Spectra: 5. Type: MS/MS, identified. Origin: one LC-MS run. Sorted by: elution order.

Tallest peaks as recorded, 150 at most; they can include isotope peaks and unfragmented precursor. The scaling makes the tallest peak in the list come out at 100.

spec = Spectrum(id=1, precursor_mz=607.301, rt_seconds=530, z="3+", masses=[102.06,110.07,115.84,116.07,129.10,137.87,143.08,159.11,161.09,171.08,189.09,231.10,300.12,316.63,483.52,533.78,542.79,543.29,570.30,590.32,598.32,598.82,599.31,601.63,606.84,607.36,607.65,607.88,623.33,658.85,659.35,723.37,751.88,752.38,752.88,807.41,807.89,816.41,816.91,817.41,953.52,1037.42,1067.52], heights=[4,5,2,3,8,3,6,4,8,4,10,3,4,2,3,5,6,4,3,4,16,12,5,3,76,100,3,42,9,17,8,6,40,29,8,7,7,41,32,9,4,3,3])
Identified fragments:
  623.33 y11++
  658.85 y12++ +A
  723.37 y13++ +E
  751.88 y14++ +G
  816.41 y15++ +E
  189.09 b2 +ST
  129.10 y1-H2O
  807.41 y15-H2O++
  807.89 y15-NH3++
  171.08 b2-H2O
  300.12 b3-H2O
  161.09 a2
  601.63 precursor-NH3+++
  143.08 int(AA)
  231.10 int(TE)
  102.06 immonium E
  659.35 y12++ iso1
  752.38 y14++ iso1
  816.91 y15++ iso1
  817.41 y15++ iso2
Proposed sequence: STEGEASVREEAAAREK
Estimated confidence: 0.90
Also possible: none close
Molecular formula: C72H122N24O31

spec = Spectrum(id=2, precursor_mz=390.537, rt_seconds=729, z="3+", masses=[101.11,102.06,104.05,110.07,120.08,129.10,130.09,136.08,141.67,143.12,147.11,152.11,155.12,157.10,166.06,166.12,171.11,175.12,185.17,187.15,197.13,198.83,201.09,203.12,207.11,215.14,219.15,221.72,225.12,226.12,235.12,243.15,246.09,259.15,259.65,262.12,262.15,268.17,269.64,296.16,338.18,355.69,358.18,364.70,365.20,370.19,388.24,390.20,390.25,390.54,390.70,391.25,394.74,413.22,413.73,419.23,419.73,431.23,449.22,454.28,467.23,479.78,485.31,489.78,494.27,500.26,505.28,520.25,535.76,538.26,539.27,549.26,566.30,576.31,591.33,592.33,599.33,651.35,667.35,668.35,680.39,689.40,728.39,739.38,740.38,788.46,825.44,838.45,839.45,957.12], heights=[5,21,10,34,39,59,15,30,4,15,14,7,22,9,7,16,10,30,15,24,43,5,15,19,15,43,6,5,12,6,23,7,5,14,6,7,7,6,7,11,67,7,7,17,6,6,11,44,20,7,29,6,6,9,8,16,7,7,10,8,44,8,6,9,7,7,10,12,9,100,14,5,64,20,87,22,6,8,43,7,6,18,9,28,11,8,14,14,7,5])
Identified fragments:
  175.12 y1 +R
  494.27 y4 +FTA
  591.33 y5 +P
  296.16 y5++
  728.39 y6 +H
  364.70 y6++
  825.44 y7 +P
  413.22 y7++
  535.76 y9++ +MN
  355.69 y6-H2O++
  203.12 a2
  104.05 immonium M
  110.07 immonium H
  120.08 immonium F
  365.20 y6++ iso1
  413.73 y7++ iso1
  592.33 y5 iso1
Proposed sequence: VMNPHPFTAR
Estimated confidence: 0.99
Also possible: none close
Molecular formula: C52H80N16O13S

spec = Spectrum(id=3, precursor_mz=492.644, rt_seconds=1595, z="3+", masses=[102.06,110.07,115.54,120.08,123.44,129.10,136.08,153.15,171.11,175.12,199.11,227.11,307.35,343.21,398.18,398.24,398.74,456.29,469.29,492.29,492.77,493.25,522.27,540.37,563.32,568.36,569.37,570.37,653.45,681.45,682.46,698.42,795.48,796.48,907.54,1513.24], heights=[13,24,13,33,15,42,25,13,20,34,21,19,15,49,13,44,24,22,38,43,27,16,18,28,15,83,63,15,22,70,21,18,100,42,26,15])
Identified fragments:
  175.12 y1 +R
  343.21 y3 +PA
  456.29 y4 +I
  698.42 y6 +EL
  795.48 y7 +P
  398.24 y7++
  469.29 b4
  568.36 b5 +V
  681.45 b6 +L
  907.54 b8 +PE
  540.37 a5
  653.45 a6
  199.11 int(PE-CO)
  227.11 int(PE)
  102.06 immonium E
  398.74 y7++ iso1
  682.46 b6 iso1
  796.48 y7 iso1
Proposed sequence: LRAQVLPELIPAR
Estimated confidence: 0.99
Also possible: none close
Molecular formula: C67H118N20O17

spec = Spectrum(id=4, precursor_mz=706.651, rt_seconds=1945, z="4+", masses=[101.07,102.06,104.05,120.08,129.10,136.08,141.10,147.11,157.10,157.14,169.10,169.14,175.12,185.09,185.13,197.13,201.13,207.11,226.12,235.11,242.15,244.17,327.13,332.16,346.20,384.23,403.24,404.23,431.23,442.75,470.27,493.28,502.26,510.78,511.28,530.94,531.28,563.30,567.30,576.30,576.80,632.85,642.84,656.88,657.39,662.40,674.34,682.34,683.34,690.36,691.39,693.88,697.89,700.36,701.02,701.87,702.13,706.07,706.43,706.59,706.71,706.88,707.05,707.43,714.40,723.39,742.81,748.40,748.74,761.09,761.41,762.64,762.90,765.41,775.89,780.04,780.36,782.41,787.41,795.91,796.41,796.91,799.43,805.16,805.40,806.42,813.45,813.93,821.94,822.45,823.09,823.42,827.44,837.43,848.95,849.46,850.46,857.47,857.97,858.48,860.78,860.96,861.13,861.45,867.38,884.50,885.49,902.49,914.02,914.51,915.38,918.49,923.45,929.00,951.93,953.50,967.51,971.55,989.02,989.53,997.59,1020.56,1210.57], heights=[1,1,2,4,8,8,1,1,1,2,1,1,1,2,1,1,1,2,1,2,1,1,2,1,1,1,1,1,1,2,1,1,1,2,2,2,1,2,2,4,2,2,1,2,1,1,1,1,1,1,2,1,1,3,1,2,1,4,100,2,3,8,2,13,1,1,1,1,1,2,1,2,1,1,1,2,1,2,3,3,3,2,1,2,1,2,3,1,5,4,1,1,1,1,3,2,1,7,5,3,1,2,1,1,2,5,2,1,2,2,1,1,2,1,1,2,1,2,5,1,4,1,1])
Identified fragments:
  147.11 y1 +K
  656.88 y11++
  714.40 y12++ +D
  821.94 y14++ +NT
  857.47 y15++ +A
  914.02 y16++ +L
  470.27 b4
  700.36 b6 +ET
  813.45 b7 +L
  884.50 b8 +A
  442.75 b8++
  997.59 b9 +L
  129.10 y1-H2O
  848.95 y15-NH3++
  682.34 b6-H2O
  702.13 precursor-H2O++++
  102.06 immonium E
  657.39 y11++ iso1
  683.34 b6-H2O iso1
  849.46 y15-NH3++ iso1
  857.97 y15++ iso1
  858.48 y15++ iso2
  885.49 b8 iso1
Proposed sequence: RLEAETLALLANTDSPEEIRNLKVK
Estimated confidence: 0.90
Also possible: none close
Molecular formula: C122H211N35O41

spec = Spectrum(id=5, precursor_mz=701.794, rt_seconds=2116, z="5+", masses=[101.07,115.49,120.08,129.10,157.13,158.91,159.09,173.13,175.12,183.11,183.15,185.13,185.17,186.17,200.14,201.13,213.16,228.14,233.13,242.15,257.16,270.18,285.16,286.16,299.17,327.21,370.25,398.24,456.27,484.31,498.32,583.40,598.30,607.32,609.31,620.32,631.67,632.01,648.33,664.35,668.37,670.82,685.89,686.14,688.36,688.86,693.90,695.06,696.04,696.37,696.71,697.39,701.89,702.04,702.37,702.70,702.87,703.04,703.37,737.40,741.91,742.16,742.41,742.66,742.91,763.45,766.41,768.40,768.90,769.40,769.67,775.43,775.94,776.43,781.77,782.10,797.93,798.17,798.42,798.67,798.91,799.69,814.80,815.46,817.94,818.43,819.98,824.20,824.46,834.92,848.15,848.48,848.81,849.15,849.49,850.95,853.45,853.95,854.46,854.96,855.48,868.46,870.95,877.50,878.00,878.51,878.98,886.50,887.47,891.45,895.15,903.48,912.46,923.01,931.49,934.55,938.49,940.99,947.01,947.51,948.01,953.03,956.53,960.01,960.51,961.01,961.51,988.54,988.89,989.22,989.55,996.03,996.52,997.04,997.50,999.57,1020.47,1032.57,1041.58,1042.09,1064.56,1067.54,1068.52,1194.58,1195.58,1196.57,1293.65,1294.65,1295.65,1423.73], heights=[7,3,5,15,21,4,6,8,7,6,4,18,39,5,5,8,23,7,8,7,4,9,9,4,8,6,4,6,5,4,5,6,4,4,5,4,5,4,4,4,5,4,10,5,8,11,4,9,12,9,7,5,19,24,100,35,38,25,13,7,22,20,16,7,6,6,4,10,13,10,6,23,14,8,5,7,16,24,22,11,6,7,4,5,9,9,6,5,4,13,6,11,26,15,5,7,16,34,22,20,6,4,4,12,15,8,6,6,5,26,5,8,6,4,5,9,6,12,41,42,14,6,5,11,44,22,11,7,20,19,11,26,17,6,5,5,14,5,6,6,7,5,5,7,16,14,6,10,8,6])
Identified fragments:
  175.12 y1 +R
  583.40 y5
  484.31 y9++
  763.45 y14++
  819.98 y15++ +L
  877.50 y16++ +D
  1041.58 y19++ +SQI
  988.54 y27+++
  213.16 b2 +VI
  1423.73 b13
  257.16 y2-NH3
  370.25 y3-NH3
  1032.57 y19-H2O++
  1064.56 b10-NH3
  185.17 a2
  101.07 immonium Q
  159.09 immonium W
  186.17 a2 iso1
  878.00 y16++ iso1
  878.51 y16++ iso2
  1042.09 y19++ iso1
Proposed sequence: VIVTEPGKWAQDVSQIDLTVSRDAKGQPVLVR
Estimated confidence: 0.90
Also possible: none close
Molecular formula: C155H258N44O48

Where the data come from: The sample was prepared from Acididesulfobacillus acetoxydans. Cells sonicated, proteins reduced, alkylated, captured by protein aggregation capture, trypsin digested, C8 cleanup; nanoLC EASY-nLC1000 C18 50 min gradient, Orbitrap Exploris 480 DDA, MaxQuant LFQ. Experimental condition: strain: DSM 29876; material: cells; medium: anoxic basal medium with glycerol and yeast extract; time: mid-exponential phase; treatment: sulfate as electron acceptor (20 mM sulfate). Protease used: trypsin. Fragmentation: HCD; instrument: Orbitrap Exploris 480.